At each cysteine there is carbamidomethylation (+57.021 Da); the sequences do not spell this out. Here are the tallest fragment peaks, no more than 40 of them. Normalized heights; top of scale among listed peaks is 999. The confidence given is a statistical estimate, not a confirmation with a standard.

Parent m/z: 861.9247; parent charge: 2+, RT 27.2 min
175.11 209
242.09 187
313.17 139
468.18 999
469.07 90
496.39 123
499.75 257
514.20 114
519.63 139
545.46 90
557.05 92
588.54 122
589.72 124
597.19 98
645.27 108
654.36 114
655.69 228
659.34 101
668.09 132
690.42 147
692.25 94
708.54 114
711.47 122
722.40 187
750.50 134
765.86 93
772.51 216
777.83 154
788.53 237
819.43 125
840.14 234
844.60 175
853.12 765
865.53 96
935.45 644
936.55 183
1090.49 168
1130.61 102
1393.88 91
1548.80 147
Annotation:
  175.11 y1 +R
  935.45 y8
  468.18 y8^2
  242.09 b3 +VAA
  313.17 b4 +A
  1548.80 b16
  514.20 y4-NH3
  1090.49 y10-NH3
  545.46 y10-H2O^2
  853.12 precursor-H2O^2
  936.55 y8 M+1
Shortlist: {"VAAATTTGDAGFERAER": 0.90}
Modified residues: none | Molecular formula: C71H115N23O27 | Calculated monoisotopic mass: 1721.8333 Da | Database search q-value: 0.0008 | Protein match: Inosine-5'-monophosphate dehydrogenase (guaB, A0A1S1P243) | Residues: 228-244 | Organism: Methylorubrum extorquens | Precursor neutral mass: 1721.835 Da

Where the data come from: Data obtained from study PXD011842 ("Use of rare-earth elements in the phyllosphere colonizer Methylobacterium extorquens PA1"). The sample comes from Methylorubrum extorquens PA1. Conditions of this sample: strain: PA1; material: bacterial cells. The digest was prepared with trypsin. Spectra were acquired by HCD fragmentation; the instrument was Orbitrap Fusion. Low-resolution MS/MS; allow 0.5 m/z on fragment masses.